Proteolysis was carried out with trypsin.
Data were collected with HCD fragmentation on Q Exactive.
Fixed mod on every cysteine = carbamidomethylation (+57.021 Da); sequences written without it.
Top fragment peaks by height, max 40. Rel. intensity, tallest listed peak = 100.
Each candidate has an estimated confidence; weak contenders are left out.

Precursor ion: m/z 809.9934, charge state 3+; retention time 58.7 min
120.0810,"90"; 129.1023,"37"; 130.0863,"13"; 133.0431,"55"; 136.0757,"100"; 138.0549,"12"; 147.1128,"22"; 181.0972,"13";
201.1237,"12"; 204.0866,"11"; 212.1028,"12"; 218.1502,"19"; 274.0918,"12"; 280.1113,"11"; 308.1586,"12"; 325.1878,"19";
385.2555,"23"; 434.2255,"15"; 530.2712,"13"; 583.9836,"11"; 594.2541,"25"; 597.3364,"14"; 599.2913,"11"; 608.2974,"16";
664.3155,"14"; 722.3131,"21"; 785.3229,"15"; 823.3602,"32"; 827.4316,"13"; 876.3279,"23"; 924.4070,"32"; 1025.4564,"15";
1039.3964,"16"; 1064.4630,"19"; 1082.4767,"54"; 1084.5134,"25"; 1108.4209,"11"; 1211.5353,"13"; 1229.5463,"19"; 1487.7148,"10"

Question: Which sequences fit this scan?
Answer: NPLGCSSCYCFGTTTQCSEAK (99%)

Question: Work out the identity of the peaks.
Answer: 147.1128: y1 +K; 218.1502: y2 +A; 434.2255: y4 +SE; 594.2541: y5 +C; 722.3131: y6 +Q; 823.3602: y7 +T; 924.4070: y8 +T; 1025.4564: y9 +T; 1082.4767: y10 +G; 1229.5463: y11 +F; 212.1028: b2 +NP; 325.1878: b3 +L; 876.3279: b8; 1039.3964: b9 +Y; 129.1023: y1-H2O; 130.0863: y1-NH3; 201.1237: y2-NH3; 1064.4630: y10-H2O; 1211.5353: y11-H2O; 308.1586: b3-NH3; 120.0810: imm F; 133.0431: imm C(cam); 136.0757: imm Y

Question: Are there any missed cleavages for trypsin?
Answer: Missed cleavages: none.

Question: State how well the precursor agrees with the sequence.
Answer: Referenced to the computed m/z of 809.9939, the error is -0.7 ppm.

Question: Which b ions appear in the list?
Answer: b2, b3, b8 and b9.

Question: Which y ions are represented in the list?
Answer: y1, y2, y4, y5, y6, y7, y8, y9, y10 and y11.